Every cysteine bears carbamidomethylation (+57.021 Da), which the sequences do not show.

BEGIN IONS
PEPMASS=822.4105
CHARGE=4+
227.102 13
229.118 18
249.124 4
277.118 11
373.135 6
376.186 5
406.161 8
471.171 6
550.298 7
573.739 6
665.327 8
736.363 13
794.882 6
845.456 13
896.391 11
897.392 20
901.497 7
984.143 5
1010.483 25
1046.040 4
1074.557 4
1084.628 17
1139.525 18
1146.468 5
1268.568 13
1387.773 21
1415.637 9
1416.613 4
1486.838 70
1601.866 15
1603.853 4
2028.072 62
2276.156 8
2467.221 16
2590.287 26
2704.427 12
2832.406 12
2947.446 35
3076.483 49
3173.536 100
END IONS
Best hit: IPEDEIWQPEPESLDVPARPITSTFLER with a sodium ion in place of a proton (+21.982 Da); the site is not settled (40%)
Precursor neutral mass: 3285.613 Da
Peak assignments: internal-PE at 227.102; internal-LD at 229.118; internal-TF at 249.124; internal-PEDE at 471.171; y16++ at 901.497; y12 at 1387.773; y13 at 1486.838; y14 at 1601.866; y18 at 2028.072; y20 at 2276.156; y22 at 2590.287; y24 at 2832.406; y25 at 2947.446; y26 at 3076.483; y27 at 3173.536

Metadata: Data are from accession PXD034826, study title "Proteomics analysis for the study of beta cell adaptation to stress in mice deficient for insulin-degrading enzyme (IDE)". Sampled organism(s): Mus musculus. The sample: strain: NOD; material: pancreatic islets. The protease here was trypsin. Spectrometer: timsTOF. Fragments with a clear isotope pattern were recalculated as singly charged ions.